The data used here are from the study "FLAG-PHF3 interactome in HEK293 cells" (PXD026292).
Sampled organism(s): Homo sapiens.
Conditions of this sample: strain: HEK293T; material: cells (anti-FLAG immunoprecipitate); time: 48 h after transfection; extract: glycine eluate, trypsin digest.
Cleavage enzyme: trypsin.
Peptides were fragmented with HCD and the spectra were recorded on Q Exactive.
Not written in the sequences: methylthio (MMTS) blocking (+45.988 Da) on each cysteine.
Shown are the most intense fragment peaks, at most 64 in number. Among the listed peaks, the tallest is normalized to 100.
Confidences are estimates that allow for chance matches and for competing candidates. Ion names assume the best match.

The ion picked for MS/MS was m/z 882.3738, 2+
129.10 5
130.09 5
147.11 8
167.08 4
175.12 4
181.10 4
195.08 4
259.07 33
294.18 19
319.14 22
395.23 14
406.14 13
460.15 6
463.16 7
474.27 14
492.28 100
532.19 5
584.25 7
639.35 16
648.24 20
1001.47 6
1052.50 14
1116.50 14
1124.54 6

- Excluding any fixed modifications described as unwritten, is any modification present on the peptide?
  Yes. To report: cyclisation to pyroglutamate on the N-terminus, oxidation on M2 and oxidation on M8.

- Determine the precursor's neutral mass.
  The neutral mass is 1762.733 Da, from (m/z − 1.00728) × 2.

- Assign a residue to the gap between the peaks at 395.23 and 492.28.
  Subtraction gives 97.05, which matches the residue mass of proline (P) (97.05).

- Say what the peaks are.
  129.10 y1-H2O; 130.09 y1-NH3; 147.11 y1; 195.08 b2-CH4SO; 259.07 b2; 294.18 y2; 319.14 int FGN; 395.23 y3; 406.14 b3; 463.16 b4; 474.27 y4-H2O; 492.28 y4; 639.35 y5; 648.24 b6; 1001.47 y8; 1052.50 y9-CH4SO; 1116.50 y9

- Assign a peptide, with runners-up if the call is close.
  #1 [Gln->pyro-Glu]-QM[Oxidation]FGNADM[Oxidation]NTFPTFK (confidence 0.99)